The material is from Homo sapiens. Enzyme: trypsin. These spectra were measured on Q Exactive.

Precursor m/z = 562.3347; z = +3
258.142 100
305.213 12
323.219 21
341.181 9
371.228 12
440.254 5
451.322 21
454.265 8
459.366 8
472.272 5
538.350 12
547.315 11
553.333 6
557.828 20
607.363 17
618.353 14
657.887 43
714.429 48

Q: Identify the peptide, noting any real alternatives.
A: TGVLTVASYRVSK(tmtpro)
Est. probability: 99%

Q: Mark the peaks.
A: 258.142: b3+; 305.213: tag ion; 371.228: b4+; 451.322: y1+; 454.265: b5-H2O+; 472.272: b5+; 538.350: y2+; 553.333: b6-H2O+; 557.828: y7++; 607.363: y8++; 657.887: y9++; 714.429: y10++